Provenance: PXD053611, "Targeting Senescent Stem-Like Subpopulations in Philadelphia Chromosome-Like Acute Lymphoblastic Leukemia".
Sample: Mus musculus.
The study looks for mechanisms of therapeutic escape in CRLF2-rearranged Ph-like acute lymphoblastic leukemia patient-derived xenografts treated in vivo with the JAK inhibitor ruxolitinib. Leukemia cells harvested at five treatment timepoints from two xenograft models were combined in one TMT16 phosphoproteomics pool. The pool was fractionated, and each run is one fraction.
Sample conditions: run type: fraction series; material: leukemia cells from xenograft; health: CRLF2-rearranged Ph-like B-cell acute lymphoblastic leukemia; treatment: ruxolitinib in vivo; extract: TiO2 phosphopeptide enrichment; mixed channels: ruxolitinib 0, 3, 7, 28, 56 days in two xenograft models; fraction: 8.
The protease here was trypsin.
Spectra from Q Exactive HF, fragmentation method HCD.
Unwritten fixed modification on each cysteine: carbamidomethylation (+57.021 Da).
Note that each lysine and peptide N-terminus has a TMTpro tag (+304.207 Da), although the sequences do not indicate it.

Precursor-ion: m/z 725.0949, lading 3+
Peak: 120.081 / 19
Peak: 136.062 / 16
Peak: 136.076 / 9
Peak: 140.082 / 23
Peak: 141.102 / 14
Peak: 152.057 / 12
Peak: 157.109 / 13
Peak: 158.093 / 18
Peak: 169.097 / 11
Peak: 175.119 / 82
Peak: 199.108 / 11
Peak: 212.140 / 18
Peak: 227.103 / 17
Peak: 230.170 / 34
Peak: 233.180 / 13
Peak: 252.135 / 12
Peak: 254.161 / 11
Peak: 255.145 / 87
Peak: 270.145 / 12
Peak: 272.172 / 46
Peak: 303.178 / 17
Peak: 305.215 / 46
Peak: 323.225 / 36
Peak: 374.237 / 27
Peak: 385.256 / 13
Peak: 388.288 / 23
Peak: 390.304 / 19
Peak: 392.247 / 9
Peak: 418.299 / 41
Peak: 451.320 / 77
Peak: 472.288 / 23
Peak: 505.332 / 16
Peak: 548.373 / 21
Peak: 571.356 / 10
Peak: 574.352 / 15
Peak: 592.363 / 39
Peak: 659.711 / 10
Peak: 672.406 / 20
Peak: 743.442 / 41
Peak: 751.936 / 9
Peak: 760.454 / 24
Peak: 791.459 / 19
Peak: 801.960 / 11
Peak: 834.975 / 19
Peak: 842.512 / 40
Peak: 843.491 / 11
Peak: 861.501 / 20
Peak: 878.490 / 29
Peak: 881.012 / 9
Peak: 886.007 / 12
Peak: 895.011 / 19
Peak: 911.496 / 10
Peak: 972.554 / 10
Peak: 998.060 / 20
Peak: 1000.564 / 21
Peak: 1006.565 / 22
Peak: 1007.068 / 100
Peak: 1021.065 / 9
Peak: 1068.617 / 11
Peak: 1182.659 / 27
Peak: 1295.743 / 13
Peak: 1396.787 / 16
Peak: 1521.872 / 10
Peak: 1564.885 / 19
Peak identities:
internal PA-CO	141.102
y1-H2O	157.109
y1-NH3	158.093
internal PA	169.097
y1	175.119
internal PAT-H2O	252.135
y2-H2O	254.161
y2-NH3	255.145
internal PAT	270.145
y2	272.172
whole tag	305.215
y3	385.256
a1	390.304
b1	418.299
y4	472.288
b2	505.332
y5	571.356
b3-H2O	574.352
b3	592.363
y6	672.406
y7	743.442
b5	760.454
y15++	791.459
b13++	801.960
y16++	834.975
y8	842.512
b6-H2O	843.491
b6	861.501
y17++	878.490
b15-H2O++	886.007
b15++	895.011
y10-NH3	1068.617
y11-NH3	1182.659
y12-NH3	1295.743
y13-NH3	1396.787
y15-NH3	1564.885
Possible sequences:
1. LSSPATLNSRVATVSLPR (very strong, 99%)
PTMs: only the fixed ones; Formula: C88[13C]7H166N26[15N]2O29; Bonds covered: 13 of 17; Protein's organism: Sus scrofa; Order not shown by the fragments: P4-A5, L7-R10